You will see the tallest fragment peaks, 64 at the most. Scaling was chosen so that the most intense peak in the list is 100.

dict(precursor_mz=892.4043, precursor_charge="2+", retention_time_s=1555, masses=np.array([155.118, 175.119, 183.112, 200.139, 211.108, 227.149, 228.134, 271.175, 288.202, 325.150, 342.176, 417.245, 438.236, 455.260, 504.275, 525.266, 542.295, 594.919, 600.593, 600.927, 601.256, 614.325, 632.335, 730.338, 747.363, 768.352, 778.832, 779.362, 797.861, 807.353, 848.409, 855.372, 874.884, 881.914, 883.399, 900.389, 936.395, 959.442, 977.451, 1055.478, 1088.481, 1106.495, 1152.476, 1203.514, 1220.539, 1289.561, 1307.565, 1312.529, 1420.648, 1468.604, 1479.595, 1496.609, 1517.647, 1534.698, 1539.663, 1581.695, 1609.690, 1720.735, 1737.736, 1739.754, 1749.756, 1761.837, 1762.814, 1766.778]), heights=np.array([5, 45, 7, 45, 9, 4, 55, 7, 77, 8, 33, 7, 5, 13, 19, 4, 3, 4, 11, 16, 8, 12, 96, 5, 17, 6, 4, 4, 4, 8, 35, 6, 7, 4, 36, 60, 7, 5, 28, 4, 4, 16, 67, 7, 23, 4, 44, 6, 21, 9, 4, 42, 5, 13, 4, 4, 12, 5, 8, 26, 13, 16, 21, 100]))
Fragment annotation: y1 (175.119), a2 (200.139), b2-NH3 (211.108), b2 (228.134), y2-NH3 (271.175), y2 (288.202), b3-NH3 (325.150), b3 (342.176), y3 (417.245), b4-NH3 (438.236), b4 (455.260), y4 (504.275), b5-NH3 (525.266), b5 (542.295), y5-H2O (614.325), y5 (632.335), y6-NH3 (730.338), y6 (747.363), a7 (779.362), b7 (807.353), y7 (848.409), precursor-H2O(2+) (883.399), b8 (936.395), y8-H2O (959.442), y8 (977.451), b10 (1152.476), y11-NH3 (1312.529), a13 (1468.604), b13 (1496.609), y13-NH3 (1539.663), a14 (1581.695), b14 (1609.690)
Likeliest peptide: NLNLSNEETDQSEIR plus a sodium ion in place of a proton (+21.982 Da), site not determined
Reliability: 90%
Lower-ranked matches: none found
Taxon: Homo sapiens

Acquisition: The sample was prepared from Homo sapiens. Digestion: trypsin. Acquired on Q Exactive with HCD.